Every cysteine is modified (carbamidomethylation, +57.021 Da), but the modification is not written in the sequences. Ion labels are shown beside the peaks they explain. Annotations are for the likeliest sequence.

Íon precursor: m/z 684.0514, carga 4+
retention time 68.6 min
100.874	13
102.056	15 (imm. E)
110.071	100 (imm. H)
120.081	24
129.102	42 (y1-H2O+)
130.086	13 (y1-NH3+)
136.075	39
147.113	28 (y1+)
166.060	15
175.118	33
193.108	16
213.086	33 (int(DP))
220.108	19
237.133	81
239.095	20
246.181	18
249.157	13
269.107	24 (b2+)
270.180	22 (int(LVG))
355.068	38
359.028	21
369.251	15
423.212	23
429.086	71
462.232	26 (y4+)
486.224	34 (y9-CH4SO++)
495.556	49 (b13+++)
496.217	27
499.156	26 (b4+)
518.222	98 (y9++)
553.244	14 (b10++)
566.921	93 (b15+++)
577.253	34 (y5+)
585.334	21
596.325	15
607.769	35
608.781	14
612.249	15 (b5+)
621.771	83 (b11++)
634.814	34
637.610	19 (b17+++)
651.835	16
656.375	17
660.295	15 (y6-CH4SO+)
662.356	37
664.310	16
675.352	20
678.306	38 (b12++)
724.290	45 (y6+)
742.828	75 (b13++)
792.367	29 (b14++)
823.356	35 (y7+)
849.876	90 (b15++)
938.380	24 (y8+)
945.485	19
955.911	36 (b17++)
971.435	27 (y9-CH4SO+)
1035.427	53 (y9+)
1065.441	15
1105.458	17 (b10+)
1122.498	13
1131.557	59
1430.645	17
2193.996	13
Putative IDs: {"HMDDLVGHAEHLEVDPDVM[Oxidation]DNNSK": "99%"}
Formula: C112H173N33O43S2
Mass error: -1.5 ppm
Intensity explained: 60%
Bond coverage: 15 of 23
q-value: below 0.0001
Organism: Marchantia polymorpha

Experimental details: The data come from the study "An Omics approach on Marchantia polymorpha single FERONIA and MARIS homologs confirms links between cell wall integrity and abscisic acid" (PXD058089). Organism(s): Marchantia polymorpha. The sample: run type: fraction series; material: thallus with rhizoids; pooled conditions: Tak-1, Tak-2, Mpfer-1, Mpmri-1; extract: strong cation exchange fractionation; fraction: SCX fraction 8. The peptides result from digestion with trypsin. The mass spectrometer used was Q Exactive Plus, with HCD as the fragmentation method.